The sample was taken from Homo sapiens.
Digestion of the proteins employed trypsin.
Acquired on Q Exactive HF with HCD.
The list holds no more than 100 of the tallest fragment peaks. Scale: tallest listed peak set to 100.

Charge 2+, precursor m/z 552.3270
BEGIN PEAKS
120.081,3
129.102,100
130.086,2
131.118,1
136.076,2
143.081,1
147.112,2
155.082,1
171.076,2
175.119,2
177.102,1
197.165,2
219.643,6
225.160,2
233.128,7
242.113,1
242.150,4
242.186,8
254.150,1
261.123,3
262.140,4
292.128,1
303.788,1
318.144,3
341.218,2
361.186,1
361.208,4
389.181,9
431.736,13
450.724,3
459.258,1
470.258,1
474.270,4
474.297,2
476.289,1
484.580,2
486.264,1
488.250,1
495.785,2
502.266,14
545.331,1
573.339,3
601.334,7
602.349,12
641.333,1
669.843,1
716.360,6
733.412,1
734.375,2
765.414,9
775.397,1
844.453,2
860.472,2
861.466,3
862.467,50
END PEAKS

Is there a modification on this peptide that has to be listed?
Modifications to report: none.

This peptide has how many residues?
10 residues in total.

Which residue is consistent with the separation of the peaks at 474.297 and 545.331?
A gap of 71.034 fits alanine (A), residue mass 71.037.

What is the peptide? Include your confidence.
1. LKPYGALVDK (0.99)

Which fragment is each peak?
129.102 y1-H2O+ | 130.086 y1-NH3+ | 136.076 imm(Y) | 147.112 y1+ | 225.160 b2-NH3+ | 242.150 int GAL | 242.186 b2+ | 262.140 y2+ | 292.128 int YGA | 318.144 int PYG | 341.218 int GALV | 361.208 y3+ | 389.181 int PYGA | 431.736 y8++ | 474.297 y4+ | 495.785 y9++ | 502.266 int PYGAL | 545.331 y5+ | 601.334 int PYGALV | 602.349 y6+ | 765.414 y7+ | 844.453 y8-H2O+ | 862.467 y8+